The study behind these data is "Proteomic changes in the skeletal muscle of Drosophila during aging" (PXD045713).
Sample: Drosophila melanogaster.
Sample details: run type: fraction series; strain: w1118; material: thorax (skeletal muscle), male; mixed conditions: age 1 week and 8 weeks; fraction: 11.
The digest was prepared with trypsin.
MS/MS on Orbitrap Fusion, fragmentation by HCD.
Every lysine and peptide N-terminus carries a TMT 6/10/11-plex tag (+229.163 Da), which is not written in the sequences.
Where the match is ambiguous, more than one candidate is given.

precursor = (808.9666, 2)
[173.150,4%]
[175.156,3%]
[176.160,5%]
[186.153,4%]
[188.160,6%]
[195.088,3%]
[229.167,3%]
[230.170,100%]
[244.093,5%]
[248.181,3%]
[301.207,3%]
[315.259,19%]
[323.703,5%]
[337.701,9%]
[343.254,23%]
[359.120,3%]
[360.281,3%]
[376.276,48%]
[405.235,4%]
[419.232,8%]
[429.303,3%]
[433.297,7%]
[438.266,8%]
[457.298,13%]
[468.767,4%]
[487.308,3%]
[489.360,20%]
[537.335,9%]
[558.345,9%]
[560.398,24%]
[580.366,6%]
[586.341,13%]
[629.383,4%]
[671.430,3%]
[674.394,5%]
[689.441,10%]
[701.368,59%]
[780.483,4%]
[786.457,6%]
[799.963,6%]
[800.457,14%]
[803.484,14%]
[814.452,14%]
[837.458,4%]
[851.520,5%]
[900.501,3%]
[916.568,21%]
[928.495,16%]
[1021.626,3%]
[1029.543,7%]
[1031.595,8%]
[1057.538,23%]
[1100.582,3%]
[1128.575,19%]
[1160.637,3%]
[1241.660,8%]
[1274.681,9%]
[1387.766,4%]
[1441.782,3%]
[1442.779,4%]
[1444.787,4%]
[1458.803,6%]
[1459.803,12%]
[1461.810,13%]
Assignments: [(376.28, "y1 +K"), (489.36, "y2 +L"), (560.40, "y3 +A"), (689.44, "y4 +E"), (803.48, "y5 +N"), (916.57, "y6 +L"), (1031.60, "y7 +D"), (1160.64, "y8 +E"), (1274.68, "y9 +N"), (343.25, "b1 +L"), (457.30, "b2 +N"), (586.34, "b3 +E"), (701.37, "b4 +D"), (814.45, "b5 +L"), (928.50, "b6 +N"), (1057.54, "b7 +E"), (1128.58, "b8 +A"), (1241.66, "b9 +L"), (671.43, "y4-H2O"), (786.46, "y5-NH3"), (315.26, "a1"), (429.30, "a2"), (558.35, "a3"), (900.50, "a6"), (1029.54, "a7"), (1100.58, "a8"), (799.96, "precursor-H2O(2+)"), (800.46, "precursor-NH3(2+)"), (244.09, "int NE"), (359.12, "int NED"), (230.17, "tag ion")]
Top candidate: LNEDLNEALK (99%)
Mods: only the fixed ones; Elemental formula: C65[13C]8H123N15[15N]2O23; Theoretical neutral mass: 1615.9187 Da; Error: -0.0 ppm; Bond coverage: 9 of 9; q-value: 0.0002; From protein: Lamin Dm0 (Lam, P08928); Position in protein: 181-190; Species: Drosophila melanogaster; Observed mass: 1615.919 Da; Residues the ladder does not order: none
Probable second peptide in the scan: AHVHYVVTEHGIASLFGK (3+, m/z 808.46): y2 433.30, b2 438.27, b3 537.34, y3 580.37, b4 674.39, y5 780.48, b5 837.46, y6 851.52, y8 1021.63